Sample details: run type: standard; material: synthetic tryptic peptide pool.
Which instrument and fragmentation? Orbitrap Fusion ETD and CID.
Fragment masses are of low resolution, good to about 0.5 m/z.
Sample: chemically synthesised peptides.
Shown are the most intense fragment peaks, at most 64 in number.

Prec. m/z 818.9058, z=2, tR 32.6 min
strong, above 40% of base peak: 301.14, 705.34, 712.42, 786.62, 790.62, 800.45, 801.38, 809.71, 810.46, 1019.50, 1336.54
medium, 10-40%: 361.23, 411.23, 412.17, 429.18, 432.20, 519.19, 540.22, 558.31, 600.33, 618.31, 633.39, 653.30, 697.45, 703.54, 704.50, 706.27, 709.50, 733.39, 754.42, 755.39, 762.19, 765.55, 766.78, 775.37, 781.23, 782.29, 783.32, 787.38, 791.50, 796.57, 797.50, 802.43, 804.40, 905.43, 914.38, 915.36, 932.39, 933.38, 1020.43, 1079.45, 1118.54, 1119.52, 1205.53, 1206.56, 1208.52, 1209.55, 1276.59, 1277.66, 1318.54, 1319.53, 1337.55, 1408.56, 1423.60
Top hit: NVM[+15.9949]ASVNTVFEQPGK (high, 99%)
PTMs: oxidation on M3 | Formula: C70H113N19O24S | Backbone bonds with an ion: 11 of 14 | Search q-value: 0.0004 | Measured neutral mass: 1635.797 Da | Termini: one end was not made by the enzyme | Order not fixed by the main ion series: N1-V2, P13-K15
Annotated peaks:
301.14 → y3
429.18 → y4
558.31 → y5
705.34 → y6
804.40 → y7
905.43 → y8
1019.50 → y9
1118.54 → y10
1205.53 → y11
1276.59 → y12
1423.60 → y13
712.42 → y13²⁺
361.23 → b3
432.20 → b4
519.19 → b5
618.31 → b6
932.39 → b9
1079.45 → b10
1208.52 → b11
1336.54 → b12
411.23 → y4-H2O
412.17 → y4-NH3
540.22 → y5-H2O
600.33 → b6-H2O
914.38 → b9-H2O
1318.54 → b12-H2O
809.71 → precursor-H2O²⁺
706.27 → y6 isotope
933.38 → b9 isotope
1020.43 → y9 isotope
1119.52 → y10 isotope
1206.56 → y11 isotope
1209.55 → b11 isotope
1277.66 → y12 isotope
1337.55 → b12 isotope